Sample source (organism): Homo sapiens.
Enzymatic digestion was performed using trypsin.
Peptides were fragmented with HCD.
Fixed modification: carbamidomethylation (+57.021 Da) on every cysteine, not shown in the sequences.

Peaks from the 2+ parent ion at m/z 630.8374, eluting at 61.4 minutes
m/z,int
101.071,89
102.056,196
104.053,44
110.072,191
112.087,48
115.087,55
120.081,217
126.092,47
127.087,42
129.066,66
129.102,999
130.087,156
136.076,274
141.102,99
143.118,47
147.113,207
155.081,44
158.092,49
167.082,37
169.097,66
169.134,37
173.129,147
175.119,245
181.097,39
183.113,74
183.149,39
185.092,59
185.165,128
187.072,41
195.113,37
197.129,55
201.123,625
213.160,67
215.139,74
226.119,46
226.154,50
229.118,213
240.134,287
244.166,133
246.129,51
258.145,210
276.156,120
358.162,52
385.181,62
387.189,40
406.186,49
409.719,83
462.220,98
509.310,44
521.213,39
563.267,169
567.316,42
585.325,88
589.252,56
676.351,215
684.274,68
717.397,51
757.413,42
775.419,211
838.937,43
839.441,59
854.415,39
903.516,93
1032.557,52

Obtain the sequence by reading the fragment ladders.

A neutral mass of 1259.660 Da follows from the precursor at m/z 630.8374 with charge 2+.

y series, reading in from the C-terminus, initial value water plus a proton (19.018):
y1 147.113: +128.095 = K
y2 276.156: +129.043 = E
y 462.220: +186.064 = a gap that could be W, or A + D, or E + G
y 563.267: +101.047 = T
y 676.351: +113.084 = L/I
y 775.419: +99.068 = V
y 903.516: +128.097 = K
y 1032.557: +129.041 = E
Intact peptide (MH+) less the final y ion: 228.11 = a gap that could be D + L/I, or E + V, or M + P

From the N-terminus, the b series, with one proton (1.007) as its origin:
b2 229.118: +228.111 = a gap that could be D + L/I, or E + V, or M + P
b3 358.162: +129.044 = E
b5 585.325: +227.163 = a gap that could be K + V

Combined: {228.111}EKVLT{186.064}EK. These steps give only the mass of each gap. Leu and Ile weigh the same, so both are written L.

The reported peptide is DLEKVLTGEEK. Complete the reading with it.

DL weighs 228.111, for the gap of 228.111.
GE weighs 186.064, for the gap of 186.064.
The peptide's calculated mass is 1259.661 Da.

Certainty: firm
Annotated peaks: imm E 102.056, y1-H2O 129.102, y1-NH3 130.087, y1 147.113, a2 201.123, b2 229.118, y2-H2O 258.145, y2 276.156, b3 358.162, y3-H2O 387.189, y4 462.220, y5 563.267, b5-H2O 567.316, b5 585.325, y6 676.351, y7-H2O 757.413, y7 775.419, y8 903.516, y9 1032.557